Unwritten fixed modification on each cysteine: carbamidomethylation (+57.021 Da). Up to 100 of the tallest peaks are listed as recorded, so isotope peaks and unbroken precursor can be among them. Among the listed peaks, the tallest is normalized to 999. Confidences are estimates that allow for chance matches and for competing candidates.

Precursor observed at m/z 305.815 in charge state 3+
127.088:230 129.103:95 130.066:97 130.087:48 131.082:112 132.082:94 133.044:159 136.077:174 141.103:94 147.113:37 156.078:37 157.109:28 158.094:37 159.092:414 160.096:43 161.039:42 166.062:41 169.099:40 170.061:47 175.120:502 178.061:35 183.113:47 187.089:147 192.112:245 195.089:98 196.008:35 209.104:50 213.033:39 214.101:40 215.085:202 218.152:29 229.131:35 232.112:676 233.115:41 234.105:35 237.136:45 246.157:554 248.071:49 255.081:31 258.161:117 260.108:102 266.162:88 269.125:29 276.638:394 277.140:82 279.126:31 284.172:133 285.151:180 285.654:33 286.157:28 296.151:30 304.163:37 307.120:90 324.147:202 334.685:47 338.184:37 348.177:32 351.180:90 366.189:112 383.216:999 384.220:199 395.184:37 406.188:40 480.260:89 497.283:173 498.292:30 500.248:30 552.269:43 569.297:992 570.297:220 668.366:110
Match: SCVWHAR
Estimated confidence: 0.99
Other candidates: none
Modified residues: only the fixed ones | Elemental formula: C39H58N14O10S | Residues whose order the peaks leave open: S1-C2
Assigned peaks: 175.12 = y1 +R, 246.16 = y2 +A, 383.22 = y3 +H, 192.11 = y3^2, 569.30 = y4 +W, 285.15 = y4^2, 668.37 = y5 +V, 334.69 = y5^2, 248.07 = b2 +SC, 157.11 = y1-18, 158.09 = y1-17, 229.13 = y2-17, 366.19 = y3-17, 552.27 = y4-17, 276.64 = y4-17^2, 406.19 = y6-17^2, 209.10 = int HA, 232.11 = int CV-28, 258.16 = int VW-28, 260.11 = int CV, 286.16 = int VW, 296.15 = int WH-28, 324.15 = int WH, 395.18 = int WHA, 133.04 = C(cam) immonium, 159.09 = W immonium, 160.10 = W immonium iso1, 233.12 = int CV-28 iso1, 277.14 = y4-17^2 iso1, 285.65 = y4^2 iso1, 384.22 = y3 iso1, 570.30 = y4 iso1

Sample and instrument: The material is from Arabidopsis thaliana. Sample details: strain: Col-0; genotype: wild type; material: seedlings (cotyledons); treatment: lincomycin; time: 6 days after sowing; extract: soluble protein fraction. Protein digestion was performed with trypsin. MS used: Q Exactive.